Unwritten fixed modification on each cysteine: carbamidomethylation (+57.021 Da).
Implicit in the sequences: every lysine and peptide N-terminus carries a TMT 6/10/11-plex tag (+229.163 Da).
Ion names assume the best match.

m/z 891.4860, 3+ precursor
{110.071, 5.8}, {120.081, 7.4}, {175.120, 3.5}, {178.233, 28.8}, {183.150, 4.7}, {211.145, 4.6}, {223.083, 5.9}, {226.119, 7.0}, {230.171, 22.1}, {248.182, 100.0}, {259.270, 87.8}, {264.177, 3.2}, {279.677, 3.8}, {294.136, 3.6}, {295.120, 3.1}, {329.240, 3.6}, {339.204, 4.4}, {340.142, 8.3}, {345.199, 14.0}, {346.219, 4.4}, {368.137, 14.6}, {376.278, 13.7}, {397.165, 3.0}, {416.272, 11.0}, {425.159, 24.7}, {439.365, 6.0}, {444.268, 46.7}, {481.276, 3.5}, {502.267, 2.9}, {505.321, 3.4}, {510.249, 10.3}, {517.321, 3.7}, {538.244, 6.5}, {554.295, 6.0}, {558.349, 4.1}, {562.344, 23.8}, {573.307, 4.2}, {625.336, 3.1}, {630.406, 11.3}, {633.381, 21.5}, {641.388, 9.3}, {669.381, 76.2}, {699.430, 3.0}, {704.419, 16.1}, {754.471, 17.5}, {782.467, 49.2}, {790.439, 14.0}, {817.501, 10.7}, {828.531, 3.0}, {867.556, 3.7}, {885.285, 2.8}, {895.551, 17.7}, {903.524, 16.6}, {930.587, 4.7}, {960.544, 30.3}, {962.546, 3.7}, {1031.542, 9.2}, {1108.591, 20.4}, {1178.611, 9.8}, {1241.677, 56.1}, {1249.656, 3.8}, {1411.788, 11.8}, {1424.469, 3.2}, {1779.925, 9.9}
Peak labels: 376.278 (y_1), 505.321 (y_2), 562.344 (y_3), 633.381 (y_4), 704.419 (y_5), 817.501 (y_6), 930.587 (y_7), 329.240 (b_1), 416.272 (b_2), 517.321 (b_3), 630.406 (b_4), 790.439 (b_5), 903.524 (b_6), 960.544 (b_7), 1178.611 (b_9), 1249.656 (b_10), 120.081 (F immonium), 230.171 (intact tag)
Likeliest peptide: VSTICIGM[Oxidation]AASMGAFLLAAGEK
Assignment confidence: 0.90
Modified residues: oxidation on M8
Formula: C111[13C]8H200N26[15N]2O34S3
Theoretical neutral mass: 2671.4153 Da
Explained intensity: 24%
Source protein: ATP-dependent Clp protease proteolytic subunit (clpP, P80244)
Position in protein: 88-109
Measured neutral mass: 2671.436 Da

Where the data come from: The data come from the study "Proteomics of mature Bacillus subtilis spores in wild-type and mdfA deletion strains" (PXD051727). The sample under study is from Bacillus subtilis PY79. Conditions of this sample: strain: PY79; material: mature spores; extract: high pH reversed-phase peptide fraction; fraction: 8. Protein cleavage by trypsin. The data come from Orbitrap Fusion.